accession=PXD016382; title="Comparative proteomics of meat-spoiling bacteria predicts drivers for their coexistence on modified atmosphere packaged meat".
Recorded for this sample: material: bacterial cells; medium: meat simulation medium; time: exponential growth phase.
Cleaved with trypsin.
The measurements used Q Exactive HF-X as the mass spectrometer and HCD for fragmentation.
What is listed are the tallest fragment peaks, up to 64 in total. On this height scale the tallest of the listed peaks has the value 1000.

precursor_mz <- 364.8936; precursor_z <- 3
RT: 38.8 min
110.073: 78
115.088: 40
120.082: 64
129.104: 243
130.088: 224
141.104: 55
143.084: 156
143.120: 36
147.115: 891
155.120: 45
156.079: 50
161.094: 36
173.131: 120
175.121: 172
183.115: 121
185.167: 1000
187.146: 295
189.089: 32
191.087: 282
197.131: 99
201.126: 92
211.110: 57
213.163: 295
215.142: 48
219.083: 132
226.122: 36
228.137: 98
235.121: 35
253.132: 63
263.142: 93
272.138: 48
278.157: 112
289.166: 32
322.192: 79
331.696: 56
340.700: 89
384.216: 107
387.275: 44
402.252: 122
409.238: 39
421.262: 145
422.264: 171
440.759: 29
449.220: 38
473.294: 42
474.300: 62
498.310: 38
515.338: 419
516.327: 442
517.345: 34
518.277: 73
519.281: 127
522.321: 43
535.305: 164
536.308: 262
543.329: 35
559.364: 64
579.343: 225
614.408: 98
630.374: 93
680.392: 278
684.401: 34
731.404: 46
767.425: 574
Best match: IVISTGLRPH
Confidence: 99%
Modified residues: none
Elemental formula: C49H85N15O13
Theoretical neutral mass: 1091.6451 Da
Precursor mass error: +12.6 ppm
Share of listed intensity explained: 32%
Precursor neutral mass: 1091.659 Da
Cleavage: one end was not made by the enzyme
Peak labels: 110.073 [Imm-H], 156.079 [y1], 185.167 [a2], 213.163 [b2], 235.121 [y2-18], 253.132 [y2], 331.696 [y6-18(2+)], 340.700 [y6(2+)], 384.216 [y7(2+)], 409.238 [y3], 440.759 [y8(2+)], 522.321 [y4], 579.343 [y5], 680.392 [y6], 767.425 [y7]